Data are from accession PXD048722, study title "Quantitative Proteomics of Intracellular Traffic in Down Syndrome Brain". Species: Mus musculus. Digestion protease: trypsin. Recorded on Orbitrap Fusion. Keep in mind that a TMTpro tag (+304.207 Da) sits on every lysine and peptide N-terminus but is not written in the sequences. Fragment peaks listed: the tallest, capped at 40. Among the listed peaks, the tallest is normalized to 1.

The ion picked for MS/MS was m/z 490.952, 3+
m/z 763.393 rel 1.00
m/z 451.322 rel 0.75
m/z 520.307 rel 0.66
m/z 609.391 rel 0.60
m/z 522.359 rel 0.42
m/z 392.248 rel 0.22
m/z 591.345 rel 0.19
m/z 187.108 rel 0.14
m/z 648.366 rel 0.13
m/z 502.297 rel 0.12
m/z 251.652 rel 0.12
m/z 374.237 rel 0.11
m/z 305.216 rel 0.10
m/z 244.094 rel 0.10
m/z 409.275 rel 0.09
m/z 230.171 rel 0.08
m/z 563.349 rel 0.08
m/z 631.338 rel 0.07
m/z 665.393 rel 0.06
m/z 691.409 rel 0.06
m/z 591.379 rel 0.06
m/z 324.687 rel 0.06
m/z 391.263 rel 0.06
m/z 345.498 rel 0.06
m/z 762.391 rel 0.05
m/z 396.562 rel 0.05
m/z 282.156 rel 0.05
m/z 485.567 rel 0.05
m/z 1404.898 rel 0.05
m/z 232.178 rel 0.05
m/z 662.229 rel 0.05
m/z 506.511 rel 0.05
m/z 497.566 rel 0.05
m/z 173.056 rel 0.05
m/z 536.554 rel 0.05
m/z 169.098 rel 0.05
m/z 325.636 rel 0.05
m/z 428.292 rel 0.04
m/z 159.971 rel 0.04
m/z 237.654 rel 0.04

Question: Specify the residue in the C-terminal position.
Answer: Residue: lysine (K).

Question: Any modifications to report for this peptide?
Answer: None to report.

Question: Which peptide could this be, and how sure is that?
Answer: SQAGDVSAK (99%)

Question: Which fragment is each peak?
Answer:
451.32 → y1
522.36 → y2
609.39 → y3
392.25 → b1
520.31 → b2
591.35 → b3
648.37 → b4
763.39 → b5
591.38 → y3-H2O
502.30 → b2-H2O
631.34 → b4-NH3
563.35 → a3
169.10 → int VS-H2O
173.06 → int GD
187.11 → int VS
244.09 → int AGD
305.22 → whole tag

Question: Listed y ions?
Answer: y1, y2 and y3.

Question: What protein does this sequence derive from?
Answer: Arf-GAP with SH3 domain, ANK repeat and PH domain-containing protein 1 (Asap1, Q9QWY8), residues 1020 to 1028.